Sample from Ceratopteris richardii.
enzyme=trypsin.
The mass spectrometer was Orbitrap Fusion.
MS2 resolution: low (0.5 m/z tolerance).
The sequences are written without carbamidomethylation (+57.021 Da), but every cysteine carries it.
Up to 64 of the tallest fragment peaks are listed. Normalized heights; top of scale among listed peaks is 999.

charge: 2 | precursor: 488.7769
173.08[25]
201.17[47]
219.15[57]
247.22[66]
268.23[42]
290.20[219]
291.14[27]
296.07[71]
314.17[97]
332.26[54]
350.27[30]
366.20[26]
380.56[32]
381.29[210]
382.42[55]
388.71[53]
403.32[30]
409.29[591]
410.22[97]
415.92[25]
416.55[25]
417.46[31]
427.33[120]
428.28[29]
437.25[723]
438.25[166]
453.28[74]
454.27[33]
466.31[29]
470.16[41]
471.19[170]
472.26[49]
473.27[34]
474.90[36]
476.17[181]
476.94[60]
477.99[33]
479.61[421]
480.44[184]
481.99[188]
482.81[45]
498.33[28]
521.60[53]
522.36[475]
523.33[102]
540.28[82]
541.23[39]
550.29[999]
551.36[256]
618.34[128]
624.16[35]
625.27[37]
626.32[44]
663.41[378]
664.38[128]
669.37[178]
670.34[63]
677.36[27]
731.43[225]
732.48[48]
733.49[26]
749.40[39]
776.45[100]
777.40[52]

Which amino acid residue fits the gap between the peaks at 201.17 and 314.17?
Peak-to-peak difference 113.00; matches leucine or isoleucine (L/I), residue mass 113.08.

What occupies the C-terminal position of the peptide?
Arginine, written R.

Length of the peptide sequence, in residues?
Residues: 8.

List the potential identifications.
EAIILFDR, probability 99%

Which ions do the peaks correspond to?
- 290.20: y2
- 437.25: y3
- 550.29: y4
- 663.41: y5
- 776.45: y6
- 201.17: b2
- 314.17: b3
- 427.33: b4
- 540.28: b5
- 409.29: b4-H2O
- 522.36: b5-H2O
- 669.37: b6-H2O
- 173.08: a2
- 479.61: prec-H2O++
- 410.22: b4-H2O isotope
- 428.28: b4 isotope
- 438.25: y3 isotope
- 523.33: b5-H2O isotope
- 541.23: b5 isotope
- 551.36: y4 isotope
- 664.38: y5 isotope
- 670.34: b6-H2O isotope
- 777.40: y6 isotope

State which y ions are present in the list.
y2, y3, y4, y5 and y6.

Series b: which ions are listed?
b2, b3, b4 and b5.

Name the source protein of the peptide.
Probable glutamyl endopeptidase, chloroplastic (KP509_01G107700, A0A8T2VP26), residues 507 to 514.

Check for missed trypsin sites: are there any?
No missed cleavages.